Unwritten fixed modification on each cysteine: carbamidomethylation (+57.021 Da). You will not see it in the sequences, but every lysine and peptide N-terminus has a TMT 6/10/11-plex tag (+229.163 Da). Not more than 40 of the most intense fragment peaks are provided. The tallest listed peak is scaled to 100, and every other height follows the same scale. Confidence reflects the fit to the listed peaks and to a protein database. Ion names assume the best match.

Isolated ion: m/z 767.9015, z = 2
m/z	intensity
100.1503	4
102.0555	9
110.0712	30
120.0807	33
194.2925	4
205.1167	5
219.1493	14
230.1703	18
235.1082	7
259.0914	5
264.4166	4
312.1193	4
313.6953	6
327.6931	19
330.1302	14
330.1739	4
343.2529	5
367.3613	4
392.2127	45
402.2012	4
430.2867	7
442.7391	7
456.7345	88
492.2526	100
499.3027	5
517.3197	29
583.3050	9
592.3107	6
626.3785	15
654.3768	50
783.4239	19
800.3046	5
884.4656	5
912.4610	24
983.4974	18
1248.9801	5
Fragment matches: 102.0555 is imm. E, 110.0712 is imm. H, 120.0807 is imm. F, 205.1167 is y2, 230.1703 is whole tag, 235.1082 is SF internal, 259.0914 is EE internal, 312.1193 is EEA-H2O internal, 330.1302 is EEA internal, 343.2529 is b1, 430.2867 is b2, 456.7345 is b6(2+), 492.2526 is b7(2+), 499.3027 is b3-H2O, 517.3197 is b3, 583.3050 is b9-H2O(2+), 592.3107 is b9(2+), 626.3785 is a4, 654.3768 is b4, 783.4239 is b5, 884.4656 is a6, 912.4610 is b6, 983.4974 is b7
Sequence: LSSHEEALSFVS
Match probability: 99%
Modifications: only the fixed ones; Theoretical neutral mass: 1533.7878 Da; Mass error: +0.4 ppm; Matched intensity: 80%; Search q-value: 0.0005; Precursor neutral mass: 1533.788 Da; Order not fixed by the main ion series: L8-S9, V11-S12

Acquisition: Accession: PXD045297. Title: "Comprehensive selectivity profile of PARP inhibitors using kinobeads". Species of origin: Homo sapiens. Kinobeads competition pull-down with PARP inhibitors (olaparib, talazoparib, niraparib) in a lysate mix of human cell lines and placenta, in a 9-point dose-response with TMT quantification. The aim is to find kinase off-targets of each inhibitor. The sample: material: lysate mix of HEK293, K-562, HepG2 cells and placenta; method: kinobeads pull-down, TMT labelled. Digested with trypsin.